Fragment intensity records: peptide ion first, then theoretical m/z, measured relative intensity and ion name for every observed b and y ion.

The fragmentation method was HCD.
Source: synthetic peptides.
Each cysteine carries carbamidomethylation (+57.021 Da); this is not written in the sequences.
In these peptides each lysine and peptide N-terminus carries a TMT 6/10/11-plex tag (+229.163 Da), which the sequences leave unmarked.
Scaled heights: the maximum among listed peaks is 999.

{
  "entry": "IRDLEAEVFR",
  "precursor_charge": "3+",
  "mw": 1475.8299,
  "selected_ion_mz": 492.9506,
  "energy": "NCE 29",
  "mz": [175.119,250.181,307.695,311.171,322.187,421.256,428.758,464.277,528.798,550.298,578.332,621.336,651.866,750.378,863.462,978.489,1056.589,1155.657],
  "rel_int": [410,130,679,20,140,250,330,100,999,280,799,569,420,200,280,30,100,100],
  "assignment": ["y1","b2 2+","b3 2+","y5 2+","y2","y3","b5 2+","b6 2+","b7 2+","y4","b8 2+","y5","b9 2+","y6","y7","y8","b7","b8"]
}

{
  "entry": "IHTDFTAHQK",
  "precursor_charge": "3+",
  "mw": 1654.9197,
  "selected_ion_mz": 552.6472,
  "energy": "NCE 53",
  "mz": [240.660,291.184,321.200,343.254,348.698,376.276,422.232,480.313,504.334,581.361,641.393,696.388,712.430,843.456],
  "rel_int": [400,130,40,999,539,519,20,430,410,50,60,320,30,40],
  "assignment": ["b2 2+","b3 2+","y3 2+","b1","b4 2+","y1","b5 2+","b2","y2","b3","y3","b4","y4","b5"]
}

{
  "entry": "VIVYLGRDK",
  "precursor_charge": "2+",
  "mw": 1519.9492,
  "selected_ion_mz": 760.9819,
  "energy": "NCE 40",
  "mz": [329.239,376.276,442.323,491.303,541.391,704.454,817.509,980.573,1079.641,1192.725],
  "rel_int": [719,999,460,150,310,260,100,80,110,130],
  "assignment": ["b1","y1","b2","y2","b3","b4","y5","y6","y7","y8"]
}

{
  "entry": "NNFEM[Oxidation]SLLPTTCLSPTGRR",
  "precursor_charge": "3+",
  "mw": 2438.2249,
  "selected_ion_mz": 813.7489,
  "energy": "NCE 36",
  "mz": [175.119,293.675,331.220,337.191,344.213,458.256,473.748,524.272,586.342,605.324,623.322,673.374,679.864,734.367,736.406,779.922,853.440,881.402,946.489,968.435,1047.536,1048.517,1081.519,1133.064,1148.584,1194.603,1245.637,1358.721],
  "rel_int": [812,125,62,62,187,312,125,250,187,500,999,187,250,749,312,187,125,187,125,437,187,62,437,187,125,250,812,62],
  "assignment": ["y1","y5 2+","y2","y6 2+","b1","b2","y8 2+","y9 2+","y5","b3","y11 2+","y6","y12 2+","b4","y13 2+","y14 2+","y15 2+","b5","y8","b6","y9","y18 2+","b7","b18 2+","y10","b8","y11","y12"]
}

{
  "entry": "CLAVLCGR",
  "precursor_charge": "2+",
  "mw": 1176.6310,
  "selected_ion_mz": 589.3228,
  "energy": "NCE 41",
  "mz": [175.119,232.140,390.201,392.171,503.285,505.255,574.322,604.324,673.390,675.361,786.474,788.445,946.505,1003.527],
  "rel_int": [999,130,300,60,230,80,639,60,480,150,210,140,30,60],
  "assignment": ["y1","y2","b1","y3","b2","y4","b3","y5","b4","y6","b5","y7","b6","b7"]
}